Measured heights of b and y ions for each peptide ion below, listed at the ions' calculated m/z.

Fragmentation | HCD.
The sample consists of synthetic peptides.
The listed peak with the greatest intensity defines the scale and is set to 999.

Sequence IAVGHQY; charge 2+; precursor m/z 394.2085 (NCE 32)
182.081 [781] y1+
185.128 [818] b2+
310.140 [509] y2+
447.199 [854] y3+
504.220 [818] y4+
603.289 [672] y5+
674.326 [999] y6+

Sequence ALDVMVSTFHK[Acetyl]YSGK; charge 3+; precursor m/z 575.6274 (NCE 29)
147.113 [40] y1+
185.128 [340] b2+
204.134 [50] y2+
291.166 [120] y3+
300.155 [350] b3+
381.201 [20] y6++
399.224 [50] b4+
454.230 [90] y4+
454.735 [50] y7++
505.259 [60] y8++
530.264 [10] b5+
548.775 [380] y9++
598.309 [460] y10++
624.335 [110] y5+
663.829 [759] y11++
713.363 [330] y12++
761.394 [160] y6+
770.877 [999] y13++
827.419 [40] y14++
908.462 [120] y7+
1009.510 [150] y8+
1096.542 [519] y9+
1195.611 [180] y10+
1326.651 [70] y11+

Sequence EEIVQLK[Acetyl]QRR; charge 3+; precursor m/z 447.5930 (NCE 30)
175.119 [40] y1+
259.092 [50] b2+
315.196 [40] y4++
371.738 [190] y5++
435.767 [749] y6++
459.279 [10] y3+
485.301 [999] y7++
541.843 [579] y8++
606.365 [80] y9++

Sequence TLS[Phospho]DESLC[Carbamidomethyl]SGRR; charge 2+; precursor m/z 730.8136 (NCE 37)
175.119 [649] y1+
215.139 [90] b2+
374.698 [50] y6++
418.214 [300] y7++
475.274 [70] y4+
482.735 [999] y8++
540.249 [210] y9++
635.304 [80] y5+
748.388 [40] y6+
835.420 [40] y7+
1079.490 [30] y9+

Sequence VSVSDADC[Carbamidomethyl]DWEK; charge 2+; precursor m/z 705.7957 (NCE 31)
147.113 [70] y1+
187.108 [430] b2+
276.155 [60] y2+
286.176 [20] b3+
373.208 [40] b4+
462.235 [180] y3+
563.211 [20] y9++
577.262 [90] y4+
612.745 [20] y10++
737.292 [240] y5+
852.319 [250] y6+
923.356 [360] y7+
1038.383 [380] y8+
1125.415 [999] y9+
1224.484 [230] y10+
1311.516 [180] y11+

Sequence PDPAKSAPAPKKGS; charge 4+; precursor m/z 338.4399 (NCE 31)
213.087 [999] b2+
255.140 [70] b5++
258.661 [320] y5++
291.166 [400] y3+
310.140 [130] b3+
334.174 [390] b7++
342.706 [619] y7++
378.224 [70] y8++
380.224 [280] y12+++
381.177 [150] b4+
419.261 [170] y4+
421.740 [70] y9++
485.788 [60] y10++
516.314 [859] y5+
521.306 [70] y11++
587.351 [170] y6+
623.351 [60] b13++
667.341 [50] b7+
684.404 [250] y7+
755.441 [50] y8+
842.473 [50] y9+